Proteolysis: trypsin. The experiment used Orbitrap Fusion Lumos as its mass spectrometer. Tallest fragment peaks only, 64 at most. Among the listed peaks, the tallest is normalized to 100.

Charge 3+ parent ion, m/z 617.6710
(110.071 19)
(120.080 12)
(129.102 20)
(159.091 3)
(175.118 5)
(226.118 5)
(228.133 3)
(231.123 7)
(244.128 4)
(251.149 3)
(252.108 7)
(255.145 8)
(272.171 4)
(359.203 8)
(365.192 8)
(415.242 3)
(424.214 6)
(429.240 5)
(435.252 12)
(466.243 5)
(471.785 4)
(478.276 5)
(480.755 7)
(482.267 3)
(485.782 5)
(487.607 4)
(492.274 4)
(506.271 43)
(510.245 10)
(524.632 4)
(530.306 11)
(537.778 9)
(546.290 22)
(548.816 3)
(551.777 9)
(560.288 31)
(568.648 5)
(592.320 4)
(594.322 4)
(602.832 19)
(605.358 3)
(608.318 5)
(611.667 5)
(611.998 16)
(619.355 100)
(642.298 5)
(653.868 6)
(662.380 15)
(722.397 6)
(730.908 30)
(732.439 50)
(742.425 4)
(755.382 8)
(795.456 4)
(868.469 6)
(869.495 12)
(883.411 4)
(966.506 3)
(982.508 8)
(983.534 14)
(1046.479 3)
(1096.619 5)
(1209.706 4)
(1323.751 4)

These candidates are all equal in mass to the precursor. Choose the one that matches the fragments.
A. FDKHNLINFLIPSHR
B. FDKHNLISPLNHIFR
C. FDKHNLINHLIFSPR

Option C. Totals of matched b and y ions: 16 for A, 13 for B and 22 for C.

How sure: near certain, 99%
Peak assignments:
| m/z | ion |
|---|---|
| 619.355 | y5 |
| 732.439 | y6 |
| 506.271 | y4 |
| 560.288 | b9(2+) |
| 730.908 | y12(2+) |
| 110.071 | imm. H |
| 611.998 | precursor-NH3(3+) |
| 662.380 | y11(2+) |
| 983.534 | y8 |
| 120.080 | imm. F |
| 869.495 | y7 |
| 435.252 | y7(2+) |
| 530.306 | y13(3+) |
| 510.245 | b4-H2O |
| 551.777 | b9-NH3(2+) |
| 359.203 | y3 |
| 365.192 | internal HNL |
| 755.382 | b6 |
| 255.145 | y2-NH3 |
| 982.508 | b8 |
| 252.108 | internal HN |
| 868.469 | b7 |
| 722.397 | y12-NH3(2+) |
| 653.868 | y11-NH3(2+) |
| 611.667 | precursor-H2O(3+) |
| 478.276 | internal HNLI |
| 642.298 | b5 |
| 175.118 | y1 |
| 608.318 | b10-NH3(2+) |
| 1096.619 | y9 |
| 568.648 | y14(3+) |
| 272.171 | y2 |
| 244.128 | internal DK |
| 487.607 | y12(3+) |
| 1209.706 | y10 |
| 1323.751 | y11 |
| 492.274 | y8(2+) |
| 966.506 | y8-NH3 |
| 228.133 | internal NL |
| 251.149 | internal HL |
| 548.816 | y9(2+) |
| 605.358 | y10(2+) |